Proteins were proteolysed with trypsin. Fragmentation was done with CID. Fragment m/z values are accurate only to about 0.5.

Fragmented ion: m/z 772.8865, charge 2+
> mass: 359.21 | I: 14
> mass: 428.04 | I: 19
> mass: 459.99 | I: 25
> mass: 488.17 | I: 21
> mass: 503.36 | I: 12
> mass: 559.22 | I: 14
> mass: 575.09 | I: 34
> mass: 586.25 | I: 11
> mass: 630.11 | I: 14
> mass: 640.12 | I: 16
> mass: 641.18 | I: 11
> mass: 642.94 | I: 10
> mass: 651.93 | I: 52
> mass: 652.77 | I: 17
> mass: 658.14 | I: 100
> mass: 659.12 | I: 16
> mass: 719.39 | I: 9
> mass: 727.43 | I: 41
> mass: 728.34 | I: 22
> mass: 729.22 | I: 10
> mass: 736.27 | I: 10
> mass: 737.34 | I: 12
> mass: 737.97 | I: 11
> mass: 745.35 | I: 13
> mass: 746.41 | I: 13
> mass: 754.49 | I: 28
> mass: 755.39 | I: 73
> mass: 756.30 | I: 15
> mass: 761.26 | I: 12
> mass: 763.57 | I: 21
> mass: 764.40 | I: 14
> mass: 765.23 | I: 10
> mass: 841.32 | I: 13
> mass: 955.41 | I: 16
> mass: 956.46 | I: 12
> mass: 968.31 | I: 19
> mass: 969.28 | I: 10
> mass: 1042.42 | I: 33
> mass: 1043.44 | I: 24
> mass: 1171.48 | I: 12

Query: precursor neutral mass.
Mass (neutral) 1543.758 Da, computed as (m/z − 1.00728) × 2.

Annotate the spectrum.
[(359.21, "y(3) +LVK"), (488.17, "y(4) +E"), (559.22, "y(5) +A"), (727.43, "y(7) +PA"), (841.32, "y(8) +N"), (955.41, "y(9) +N"), (1042.42, "y(10) +S"), (1171.48, "y(11) +E"), (586.25, "y(11)²⁺"), (651.93, "y(12)²⁺ +M"), (968.31, "b(9)-H2O"), (728.34, "y(7) isotope"), (956.46, "y(9) isotope"), (1043.44, "y(10) isotope")]

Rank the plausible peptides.
EIMESNNPAAELVK [0.99]